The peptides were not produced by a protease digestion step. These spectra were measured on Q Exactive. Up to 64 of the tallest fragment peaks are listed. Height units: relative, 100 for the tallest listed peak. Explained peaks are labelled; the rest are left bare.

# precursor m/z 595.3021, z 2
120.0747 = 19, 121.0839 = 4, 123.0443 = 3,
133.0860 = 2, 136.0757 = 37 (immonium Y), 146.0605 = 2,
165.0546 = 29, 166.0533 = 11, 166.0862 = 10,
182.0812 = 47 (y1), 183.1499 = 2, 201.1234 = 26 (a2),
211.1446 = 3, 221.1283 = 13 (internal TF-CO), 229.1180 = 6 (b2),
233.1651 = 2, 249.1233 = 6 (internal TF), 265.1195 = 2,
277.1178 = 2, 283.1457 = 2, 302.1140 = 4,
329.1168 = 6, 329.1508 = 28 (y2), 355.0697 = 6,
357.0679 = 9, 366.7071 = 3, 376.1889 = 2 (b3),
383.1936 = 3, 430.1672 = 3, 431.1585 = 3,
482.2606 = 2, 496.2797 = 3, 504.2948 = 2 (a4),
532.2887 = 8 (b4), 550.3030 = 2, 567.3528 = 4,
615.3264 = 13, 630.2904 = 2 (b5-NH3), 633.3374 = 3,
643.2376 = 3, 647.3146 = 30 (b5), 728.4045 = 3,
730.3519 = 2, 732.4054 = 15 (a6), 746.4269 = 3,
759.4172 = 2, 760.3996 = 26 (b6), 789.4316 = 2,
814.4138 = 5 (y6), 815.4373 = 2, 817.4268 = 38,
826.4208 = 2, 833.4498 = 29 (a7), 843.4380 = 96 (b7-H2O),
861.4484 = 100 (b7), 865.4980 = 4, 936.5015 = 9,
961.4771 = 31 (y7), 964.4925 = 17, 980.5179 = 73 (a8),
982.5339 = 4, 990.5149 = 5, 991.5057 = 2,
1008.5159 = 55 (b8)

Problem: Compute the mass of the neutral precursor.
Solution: Mass (neutral) 1188.590 Da, computed as (m/z − 1.00728) × 2.

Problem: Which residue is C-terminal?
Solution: Y, that is, tyrosine.

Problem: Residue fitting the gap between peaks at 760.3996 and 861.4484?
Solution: The residue mass of threonine (T) is 101.0477, which matches the gap of 101.0488.

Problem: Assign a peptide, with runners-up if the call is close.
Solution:
1) DLFRDITFY 99%

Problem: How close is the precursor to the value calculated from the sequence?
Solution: Error +6.8 ppm vs. calculated m/z 595.2980.

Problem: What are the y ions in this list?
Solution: y1, y2, y6 and y7.

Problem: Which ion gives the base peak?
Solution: The m/z 861.4484 peak is b7, meaning the first 7 residues (DLFRDIT), charge 1+.

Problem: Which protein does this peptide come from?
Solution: Multidrug resistance-associated protein 1 (ABCC1, P33527), residues 168 to 176.